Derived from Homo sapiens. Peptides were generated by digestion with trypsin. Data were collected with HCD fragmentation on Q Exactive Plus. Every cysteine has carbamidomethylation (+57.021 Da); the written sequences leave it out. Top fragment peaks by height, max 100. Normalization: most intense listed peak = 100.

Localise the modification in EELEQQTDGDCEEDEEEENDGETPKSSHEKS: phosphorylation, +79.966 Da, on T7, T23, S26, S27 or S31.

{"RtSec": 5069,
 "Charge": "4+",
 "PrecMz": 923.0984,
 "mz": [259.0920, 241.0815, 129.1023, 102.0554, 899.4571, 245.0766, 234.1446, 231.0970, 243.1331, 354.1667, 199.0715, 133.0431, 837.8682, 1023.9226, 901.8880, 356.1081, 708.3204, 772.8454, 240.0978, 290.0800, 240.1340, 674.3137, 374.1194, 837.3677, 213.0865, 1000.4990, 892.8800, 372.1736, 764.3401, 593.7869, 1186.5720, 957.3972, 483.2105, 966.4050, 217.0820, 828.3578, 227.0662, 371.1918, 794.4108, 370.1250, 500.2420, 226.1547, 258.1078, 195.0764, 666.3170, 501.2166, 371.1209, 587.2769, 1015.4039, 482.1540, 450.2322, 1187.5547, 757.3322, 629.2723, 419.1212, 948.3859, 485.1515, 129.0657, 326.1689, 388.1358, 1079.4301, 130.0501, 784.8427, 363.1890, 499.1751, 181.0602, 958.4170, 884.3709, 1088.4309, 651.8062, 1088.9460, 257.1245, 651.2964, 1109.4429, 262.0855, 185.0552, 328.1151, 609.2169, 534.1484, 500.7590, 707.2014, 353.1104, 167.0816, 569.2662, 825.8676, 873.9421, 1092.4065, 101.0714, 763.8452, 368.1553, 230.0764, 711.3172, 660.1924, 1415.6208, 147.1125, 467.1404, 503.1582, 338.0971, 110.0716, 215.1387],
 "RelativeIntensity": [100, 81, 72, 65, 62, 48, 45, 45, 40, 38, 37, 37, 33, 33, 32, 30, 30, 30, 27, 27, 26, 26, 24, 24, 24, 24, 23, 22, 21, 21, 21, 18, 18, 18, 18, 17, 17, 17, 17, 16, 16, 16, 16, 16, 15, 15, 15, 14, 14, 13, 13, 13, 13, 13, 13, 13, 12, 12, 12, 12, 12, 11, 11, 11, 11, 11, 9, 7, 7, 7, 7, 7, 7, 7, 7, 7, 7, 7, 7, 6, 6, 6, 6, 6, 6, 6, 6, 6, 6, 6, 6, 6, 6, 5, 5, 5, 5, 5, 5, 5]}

The observation of y13²⁺ at 708.3204, y16²⁺ at 901.8880 and y18²⁺ at 1023.9226 is consistent with T7 and inconsistent with T23. The ion evidence from y8 at 899.4571, y16²⁺ at 901.8880 and y18²⁺ at 1023.9226 matches a modified T7 and not a modification on S26. T7 accounts for y8 at 899.4571, y16²⁺ at 901.8880 and y18²⁺ at 1023.9226, which S27 cannot do. So it is T7: EELEQQT[+79.9663]DGDCEEDEEEENDGETPKSSHEKS.

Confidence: secure
Peaks accounted for:
m/z 234.1446: y2
m/z 363.1890: y3
m/z 500.2420: y4
m/z 587.2769: y5
m/z 674.3137: y6
m/z 899.4571: y8
m/z 450.2322: y8²⁺
m/z 1000.4990: y9
m/z 500.7590: y9²⁺
m/z 1186.5720: y11
m/z 593.7869: y11²⁺
m/z 651.2964: y12²⁺
m/z 1415.6208: y13
m/z 708.3204: y13²⁺
m/z 772.8454: y14²⁺
m/z 837.3677: y15²⁺
m/z 901.8880: y16²⁺
m/z 966.4050: y17²⁺
m/z 1023.9226: y18²⁺
m/z 1088.4309: y19²⁺
m/z 259.0920: b2
m/z 372.1736: b3
m/z 501.2166: b4
m/z 629.2723: b5
m/z 757.3322: b6
m/z 569.2662: y5-H2O
m/z 763.8452: y14-H2O²⁺
m/z 764.3401: y14-NH3²⁺
m/z 828.3578: y15-H2O²⁺
m/z 892.8800: y16-H2O²⁺
m/z 957.3972: y17-H2O²⁺
m/z 1015.4039: y18-NH3²⁺
m/z 1079.4301: y19-H2O²⁺
m/z 241.0815: b2-H2O
m/z 354.1667: b3-H2O
m/z 483.2105: b4-H2O
m/z 1092.4065: b9-H2O
m/z 102.0554: a1
m/z 231.0970: a2
m/z 215.1387: internal EL-CO
m/z 217.0820: internal ED-CO
m/z 226.1547: internal PK
m/z 227.0662: internal ED-H2O
m/z 230.0764: internal ND
m/z 240.0978: internal EQ-H2O
m/z 243.1331: internal EL
m/z 245.0766: internal ED
m/z 257.1245: internal QQ
m/z 258.1078: internal EQ
m/z 262.0855: internal CE-CO
m/z 290.0800: internal CE
m/z 356.1081: internal EED-H2O
m/z 370.1250: internal EEE-H2O
m/z 371.1918: internal LEQ
m/z 374.1194: internal EED
m/z 388.1358: internal EEE
m/z 419.1212: internal CEE
m/z 503.1582: internal EEDE
m/z 534.1484: internal DCEE
m/z 666.3170: internal PKSSHE
m/z 101.0714: imm(Q)
m/z 110.0716: imm(H)
m/z 133.0431: imm(C(cam))
m/z 837.8682: y15²⁺ isotope